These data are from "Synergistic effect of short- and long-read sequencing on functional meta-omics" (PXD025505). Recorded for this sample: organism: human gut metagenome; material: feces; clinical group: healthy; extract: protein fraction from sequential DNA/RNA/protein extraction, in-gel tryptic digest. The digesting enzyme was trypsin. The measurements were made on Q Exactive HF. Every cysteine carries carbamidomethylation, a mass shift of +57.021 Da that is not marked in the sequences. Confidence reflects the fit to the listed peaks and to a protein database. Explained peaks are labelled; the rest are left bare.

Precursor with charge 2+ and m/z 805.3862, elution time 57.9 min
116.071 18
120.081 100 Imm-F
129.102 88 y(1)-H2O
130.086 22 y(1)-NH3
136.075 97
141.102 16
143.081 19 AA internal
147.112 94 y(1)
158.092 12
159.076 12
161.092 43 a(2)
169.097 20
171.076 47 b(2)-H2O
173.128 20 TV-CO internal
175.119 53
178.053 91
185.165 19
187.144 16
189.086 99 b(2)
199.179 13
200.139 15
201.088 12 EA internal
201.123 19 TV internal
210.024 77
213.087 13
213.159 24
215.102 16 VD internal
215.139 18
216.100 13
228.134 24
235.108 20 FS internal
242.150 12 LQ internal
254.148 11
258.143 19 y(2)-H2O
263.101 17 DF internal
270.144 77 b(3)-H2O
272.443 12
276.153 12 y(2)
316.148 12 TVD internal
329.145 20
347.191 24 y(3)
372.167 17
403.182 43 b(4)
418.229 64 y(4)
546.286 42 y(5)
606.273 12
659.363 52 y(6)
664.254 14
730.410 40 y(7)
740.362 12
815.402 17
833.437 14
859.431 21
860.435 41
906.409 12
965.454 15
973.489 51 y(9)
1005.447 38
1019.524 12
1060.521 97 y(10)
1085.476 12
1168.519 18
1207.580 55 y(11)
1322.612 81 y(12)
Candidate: STVDFSNEALQAAEK [firm]
PTMs: none; Elemental formula: C68H108N18O27; Precursor error: -3.3 ppm; Explained intensity: 60%; Cleavages seen: 12 of 14